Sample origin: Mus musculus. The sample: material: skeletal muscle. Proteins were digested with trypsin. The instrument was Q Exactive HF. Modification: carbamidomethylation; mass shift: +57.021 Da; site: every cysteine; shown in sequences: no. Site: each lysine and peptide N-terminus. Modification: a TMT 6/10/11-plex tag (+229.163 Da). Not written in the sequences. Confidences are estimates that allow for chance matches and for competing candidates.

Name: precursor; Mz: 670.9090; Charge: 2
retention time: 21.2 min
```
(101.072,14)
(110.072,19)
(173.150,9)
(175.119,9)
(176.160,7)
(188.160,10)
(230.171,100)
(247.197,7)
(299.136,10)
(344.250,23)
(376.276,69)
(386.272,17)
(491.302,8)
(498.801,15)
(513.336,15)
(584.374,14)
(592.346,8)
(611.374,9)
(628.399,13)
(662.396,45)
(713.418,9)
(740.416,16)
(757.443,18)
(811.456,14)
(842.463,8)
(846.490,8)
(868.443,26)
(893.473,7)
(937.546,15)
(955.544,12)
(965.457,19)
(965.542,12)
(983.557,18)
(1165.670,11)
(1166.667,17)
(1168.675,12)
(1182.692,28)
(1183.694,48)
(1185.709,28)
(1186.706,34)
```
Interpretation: RLEEAHK (0.99)
Modified residues: only the fixed ones; Formula: C53[13C]8H103N15[15N]2O16; Precursor mass error: +4.2 ppm; Bonds covered: 6 of 6; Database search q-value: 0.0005; From protein: Spectrin beta chain, non-erythrocytic 1 (Sptbn1, Q62261); Position in protein: 1587-1593; Organism: Mus musculus
Explained peaks: 110.072 is H immonium, 230.171 is cleaved tag, 376.276 is y1, 386.272 is b1, 513.336 is y2, 584.374 is y3, 611.374 is b3-NH3, 628.399 is b3, 662.396 is precursor-NH3++, 713.418 is y4, 740.416 is b4-NH3, 757.443 is b4, 811.456 is b5-NH3, 842.463 is y5, 937.546 is a6, 955.544 is y6, 965.542 is b6